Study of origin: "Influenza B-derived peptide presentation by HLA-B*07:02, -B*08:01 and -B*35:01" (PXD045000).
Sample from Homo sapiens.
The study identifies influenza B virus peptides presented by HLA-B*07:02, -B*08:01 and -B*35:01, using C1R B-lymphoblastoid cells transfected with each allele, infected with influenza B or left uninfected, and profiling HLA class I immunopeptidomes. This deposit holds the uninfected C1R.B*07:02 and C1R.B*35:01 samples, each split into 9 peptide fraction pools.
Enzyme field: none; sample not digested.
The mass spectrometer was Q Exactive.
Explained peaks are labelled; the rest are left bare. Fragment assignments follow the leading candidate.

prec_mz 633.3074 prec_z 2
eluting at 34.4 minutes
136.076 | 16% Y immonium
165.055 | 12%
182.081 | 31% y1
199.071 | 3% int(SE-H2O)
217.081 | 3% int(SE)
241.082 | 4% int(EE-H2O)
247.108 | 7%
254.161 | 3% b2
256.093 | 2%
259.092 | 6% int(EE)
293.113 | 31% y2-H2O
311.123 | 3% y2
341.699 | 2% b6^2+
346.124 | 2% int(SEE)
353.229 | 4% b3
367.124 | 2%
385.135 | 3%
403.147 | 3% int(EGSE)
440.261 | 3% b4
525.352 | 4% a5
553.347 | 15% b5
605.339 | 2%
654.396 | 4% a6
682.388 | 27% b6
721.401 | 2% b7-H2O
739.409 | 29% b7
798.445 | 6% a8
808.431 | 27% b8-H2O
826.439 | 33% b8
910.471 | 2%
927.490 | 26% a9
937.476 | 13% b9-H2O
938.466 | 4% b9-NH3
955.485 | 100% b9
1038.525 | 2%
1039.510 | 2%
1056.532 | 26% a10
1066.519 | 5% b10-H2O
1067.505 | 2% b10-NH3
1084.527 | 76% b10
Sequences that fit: {"RPVSIEGSEEY": "very high"}
PTMs: none
Mass error: +5.3 ppm
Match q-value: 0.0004
Measured neutral mass: 1264.600 Da
Residues the ladder does not order: R1-P2